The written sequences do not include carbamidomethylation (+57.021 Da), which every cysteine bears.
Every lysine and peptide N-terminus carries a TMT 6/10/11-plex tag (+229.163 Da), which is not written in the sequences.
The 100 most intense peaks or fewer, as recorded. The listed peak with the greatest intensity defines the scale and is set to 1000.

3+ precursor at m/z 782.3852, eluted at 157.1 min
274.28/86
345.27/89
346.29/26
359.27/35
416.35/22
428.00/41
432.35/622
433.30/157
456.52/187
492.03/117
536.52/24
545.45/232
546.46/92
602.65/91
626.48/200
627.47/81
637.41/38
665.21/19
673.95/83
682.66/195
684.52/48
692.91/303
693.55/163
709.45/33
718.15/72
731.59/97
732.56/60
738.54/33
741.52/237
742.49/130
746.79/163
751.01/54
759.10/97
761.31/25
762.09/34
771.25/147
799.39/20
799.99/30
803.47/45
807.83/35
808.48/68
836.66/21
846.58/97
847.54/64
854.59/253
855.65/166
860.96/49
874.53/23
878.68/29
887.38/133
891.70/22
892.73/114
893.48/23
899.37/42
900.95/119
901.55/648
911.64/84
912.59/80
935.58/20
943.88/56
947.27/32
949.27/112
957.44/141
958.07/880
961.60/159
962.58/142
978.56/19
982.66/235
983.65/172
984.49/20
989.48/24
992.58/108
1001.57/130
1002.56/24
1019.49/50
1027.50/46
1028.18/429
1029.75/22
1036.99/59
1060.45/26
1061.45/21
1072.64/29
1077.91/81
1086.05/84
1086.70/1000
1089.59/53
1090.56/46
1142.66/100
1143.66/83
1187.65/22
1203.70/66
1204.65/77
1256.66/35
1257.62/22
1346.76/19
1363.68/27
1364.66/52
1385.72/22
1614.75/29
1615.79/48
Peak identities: 274.28 y2 +VR, 345.27 y3 +A, 432.35 y4 +S, 545.45 y5 +I, 731.59 y6 +W, 846.58 y7 +D, 961.60 y8 +D, 1089.59 y9 +Q, 1203.70 y10 +N, 602.65 y10++, 1363.68 y11 +C, 682.66 y11++, 718.15 y12++ +A, 746.79 y13++ +G, 359.27 b1 +E, 416.35 b2 +G, 626.48 b4 +PI, 741.52 b5 +D, 854.59 b6 +L, 911.64 b7 +G, 456.52 b7++, 982.66 b8 +A, 492.03 b8++, 1142.66 b9 +C, 1256.66 b10 +N, 692.91 b11++ +Q, 1614.75 b13 +DD, 900.95 b14++ +W, 1086.05 b18++, 1072.64 y9-NH3, 836.66 b6-H2O, 433.30 y4 iso1, 546.46 y5 iso1, 627.47 b4 iso1, 732.56 y6 iso1, 742.49 b5 iso1, 847.54 y7 iso1, 855.65 b6 iso1, 983.65 b8 iso1, 1090.56 y9 iso1, 1143.66 b9 iso1, 1257.62 b10 iso1
Putative IDs: {"EGPIDLGACNQDDWISAVR": "99%"}
Modifications: only the fixed ones
Calculated mass: 2344.1320 Da
Share of listed intensity explained: 47%
Bonds covered: 17 of 18
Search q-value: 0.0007
Source protein: Ubiquitin carboxyl-terminal hydrolase isozyme L5 (UCHL5, Q9Y5K5)
Location: 183-201
Taxon: Homo sapiens
Order not fixed by the main ion series: P3-I4

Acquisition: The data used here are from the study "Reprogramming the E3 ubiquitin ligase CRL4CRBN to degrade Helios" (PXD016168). The biological material was derived from Homo sapiens. Sample details: run type: fraction series; strain: Jurkat; material: cells; health: T-cell acute lymphoblastic leukemia cell line; time: 4 hours; tmt channels: vehicle (DMSO) x3, ALV1 1 µM, ALV2 1 µM; fraction: 17. The digest was prepared with trypsin. Instrument = Orbitrap Fusion Lumos; fragmentation = CID. Fragments were measured at unit resolution, so match them within 0.5 m/z.